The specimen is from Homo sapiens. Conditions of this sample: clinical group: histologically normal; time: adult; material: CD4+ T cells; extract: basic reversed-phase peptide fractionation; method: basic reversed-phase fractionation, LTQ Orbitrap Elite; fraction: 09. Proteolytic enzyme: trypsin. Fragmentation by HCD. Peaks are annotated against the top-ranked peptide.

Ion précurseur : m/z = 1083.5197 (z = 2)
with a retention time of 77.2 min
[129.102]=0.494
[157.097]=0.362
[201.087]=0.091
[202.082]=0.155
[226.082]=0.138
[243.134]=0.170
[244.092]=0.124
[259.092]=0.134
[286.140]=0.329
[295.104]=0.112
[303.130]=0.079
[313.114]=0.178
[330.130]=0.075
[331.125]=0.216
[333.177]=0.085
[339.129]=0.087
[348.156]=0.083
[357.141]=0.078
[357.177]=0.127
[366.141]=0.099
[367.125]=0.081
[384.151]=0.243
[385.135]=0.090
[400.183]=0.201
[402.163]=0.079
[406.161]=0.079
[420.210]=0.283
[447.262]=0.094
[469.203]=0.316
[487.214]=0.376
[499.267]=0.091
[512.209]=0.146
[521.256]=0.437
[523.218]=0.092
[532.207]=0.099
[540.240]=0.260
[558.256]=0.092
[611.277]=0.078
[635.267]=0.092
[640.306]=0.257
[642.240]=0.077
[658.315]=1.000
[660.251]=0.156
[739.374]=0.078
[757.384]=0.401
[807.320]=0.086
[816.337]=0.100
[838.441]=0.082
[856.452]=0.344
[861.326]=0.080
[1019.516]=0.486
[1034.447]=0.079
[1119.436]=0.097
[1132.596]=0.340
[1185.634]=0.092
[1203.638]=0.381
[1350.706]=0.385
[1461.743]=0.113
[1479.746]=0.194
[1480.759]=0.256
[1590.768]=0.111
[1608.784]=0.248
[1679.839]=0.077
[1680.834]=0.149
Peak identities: a1 (129.10), b1 (157.10), AE internal (201.09), NS internal (202.08), EN-H2O internal (226.08), EN internal (244.09), EE internal (259.09), b2 (286.14), ENS-H2O internal (313.11), AEE internal (330.13), ENS internal (331.13), y3 (333.18), EFA internal (348.16), b3 (400.18), ENSA internal (402.16), EEF internal (406.16), y4 (420.21), ALYV internal (447.26), b4-H2O (469.20), b4 (487.21), YVVH internal (499.27), y5 (521.26), b5-H2O (540.24), b5 (558.26), y6-H2O (640.31), y6 (658.32), y7-H2O (739.37), y7 (757.38), b7 (816.34), y8-H2O (838.44), y8 (856.45), y9 (1019.52), b9 (1034.45), y10 (1132.60), y11-H2O (1185.63), y11 (1203.64), y12 (1350.71), y13-H2O (1461.74), y13 (1479.75), y13 M+1 (1480.76), y14-H2O (1590.77), y14 (1608.78), y15 (1679.84), y15 M+1 (1680.83)
Sequence: (carb)-IENSAEEFALYVVHTSGEK, 99%
Modified residues: carbamylation on the N-terminus
Chemical formula: C95H144N24O34
Calculated mass: 2165.0277 Da
Error: -1.3 ppm
Explained intensity: 82%
Measured neutral mass: 2165.025 Da
Order not fixed by the main ion series: G17-K19